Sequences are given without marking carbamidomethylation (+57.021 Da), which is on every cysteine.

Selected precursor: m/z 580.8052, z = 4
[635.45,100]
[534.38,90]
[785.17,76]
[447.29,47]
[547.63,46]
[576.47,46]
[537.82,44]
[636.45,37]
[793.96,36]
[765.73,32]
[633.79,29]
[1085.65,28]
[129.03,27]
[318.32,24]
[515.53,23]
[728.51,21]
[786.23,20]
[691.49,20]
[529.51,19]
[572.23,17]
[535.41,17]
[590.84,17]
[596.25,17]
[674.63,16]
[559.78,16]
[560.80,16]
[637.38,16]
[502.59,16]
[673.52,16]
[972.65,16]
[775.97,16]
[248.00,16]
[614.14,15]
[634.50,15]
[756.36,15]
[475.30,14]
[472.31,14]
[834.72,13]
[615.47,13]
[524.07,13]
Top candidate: KLQNEETELKTGGGTVTSAQTK
Match probability: 90%
Modified residues: none
Formula: C96H166N28O38
Protein: RNA polymerase sigma factor RpoD (rpoD, A0A2N9AYB8)
Species: Methylorubrum extorquens
Observed mass: 2319.192 Da
Residues the ladder does not order: K1-E8, K10-G12, G13-T15, A19-Q20, T21-K22
Fragment matches:
248.00  y2
318.32  y6(2+)
447.29  y4
475.30  y10(2+)
534.38  y5
535.41  y5 iso1
576.47  p-H2O(4+)
635.45  y6
636.45  y6 iso1
785.17  b15-H2O(2+)
793.96  b15(2+)
834.72  b16-H2O(2+)
972.65  b8
1085.65  b9

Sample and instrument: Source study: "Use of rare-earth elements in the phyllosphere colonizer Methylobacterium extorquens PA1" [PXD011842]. The sample was obtained from Methylorubrum extorquens PA1. Conditions of this sample: strain: PA1; material: bacterial cells. The sample was digested using trypsin. Acquisition details: instrument Orbitrap Fusion, fragmentation HCD. The fragment scans are low resolution (about ±0.5 m/z).